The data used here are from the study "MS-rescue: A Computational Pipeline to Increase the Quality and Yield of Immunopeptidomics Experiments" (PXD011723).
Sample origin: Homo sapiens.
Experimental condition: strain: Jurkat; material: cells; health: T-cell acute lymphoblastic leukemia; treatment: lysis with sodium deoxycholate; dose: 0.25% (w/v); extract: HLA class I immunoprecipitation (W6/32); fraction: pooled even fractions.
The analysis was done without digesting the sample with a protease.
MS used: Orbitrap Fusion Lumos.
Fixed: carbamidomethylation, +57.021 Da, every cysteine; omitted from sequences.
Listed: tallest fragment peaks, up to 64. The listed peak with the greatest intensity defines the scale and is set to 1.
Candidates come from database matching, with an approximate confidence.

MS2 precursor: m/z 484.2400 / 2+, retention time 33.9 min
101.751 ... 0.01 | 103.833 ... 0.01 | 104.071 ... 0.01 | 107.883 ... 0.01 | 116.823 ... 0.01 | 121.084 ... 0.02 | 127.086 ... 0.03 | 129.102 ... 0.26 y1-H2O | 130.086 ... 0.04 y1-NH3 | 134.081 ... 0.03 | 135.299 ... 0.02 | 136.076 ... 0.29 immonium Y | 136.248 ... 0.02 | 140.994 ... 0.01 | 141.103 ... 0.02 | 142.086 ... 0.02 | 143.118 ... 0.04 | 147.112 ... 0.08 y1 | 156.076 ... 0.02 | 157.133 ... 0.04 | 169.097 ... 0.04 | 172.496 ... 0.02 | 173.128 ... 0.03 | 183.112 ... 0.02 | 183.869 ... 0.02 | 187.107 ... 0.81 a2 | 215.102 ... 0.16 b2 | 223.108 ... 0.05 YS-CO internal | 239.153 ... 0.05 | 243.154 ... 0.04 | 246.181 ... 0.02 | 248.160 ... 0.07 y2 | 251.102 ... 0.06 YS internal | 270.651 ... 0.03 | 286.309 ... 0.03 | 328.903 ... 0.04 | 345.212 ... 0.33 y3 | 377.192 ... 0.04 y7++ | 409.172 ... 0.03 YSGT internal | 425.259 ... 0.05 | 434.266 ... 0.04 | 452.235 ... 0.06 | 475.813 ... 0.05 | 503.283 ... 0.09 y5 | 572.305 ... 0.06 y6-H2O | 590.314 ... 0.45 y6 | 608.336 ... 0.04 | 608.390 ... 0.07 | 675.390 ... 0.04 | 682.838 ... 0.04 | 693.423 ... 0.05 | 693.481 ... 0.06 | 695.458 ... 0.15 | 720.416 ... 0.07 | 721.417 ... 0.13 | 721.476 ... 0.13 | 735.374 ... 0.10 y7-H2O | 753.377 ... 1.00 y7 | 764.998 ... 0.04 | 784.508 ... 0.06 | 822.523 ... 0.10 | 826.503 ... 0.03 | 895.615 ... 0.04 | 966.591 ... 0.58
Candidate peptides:
* DVYSGTPTK - 99%
Molecular formula: C42H66N10O16 | Explained intensity: 61% | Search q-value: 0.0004 | Protein match: Histone RNA hairpin-binding protein (SLBP, Q14493) | Residues: 233-241 | Protein's organism: Homo sapiens | Precursor neutral mass: 966.465 Da | Residues whose order the peaks leave open: D1-V2, G5-T6
Likely interfering peptide: ALARPVLTK/2 at m/z 484.82, with b6 608.390, b7 721.476, y7 784.508, b8 822.523